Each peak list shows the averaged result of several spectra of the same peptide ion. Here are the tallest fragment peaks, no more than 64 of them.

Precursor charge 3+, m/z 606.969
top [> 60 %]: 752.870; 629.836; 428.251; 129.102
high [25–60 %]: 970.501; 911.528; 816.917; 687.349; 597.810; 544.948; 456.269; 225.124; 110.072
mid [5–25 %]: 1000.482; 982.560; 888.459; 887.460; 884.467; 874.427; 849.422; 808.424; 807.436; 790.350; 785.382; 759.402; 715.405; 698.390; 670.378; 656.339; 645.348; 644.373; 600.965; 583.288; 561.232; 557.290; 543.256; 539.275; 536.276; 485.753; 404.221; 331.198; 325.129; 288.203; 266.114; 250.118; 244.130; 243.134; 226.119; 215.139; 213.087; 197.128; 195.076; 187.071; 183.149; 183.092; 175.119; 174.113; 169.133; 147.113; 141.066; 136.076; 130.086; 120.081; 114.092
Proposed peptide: ADKMDLRESQGWLNR (near certain, 99%)
Molecular formula: C76H123N25O25S
Bond coverage: 7 of 14
Residues whose order the peaks leave open: L6-Q10, G11-N14
Fragment assignments: y1 175.119, b2 187.071, y13^3+ 544.948, b5 561.232, y14^3+ 583.288, precursor-18^3+ 600.965, y10^2+ 629.836, y5 645.348, y11^2+ 687.349, y12^2+ 752.870, y13^2+ 816.917, y14^2+ 874.427

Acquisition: Sample source (organism): Escherichia coli. Fragmentation mode: HCD.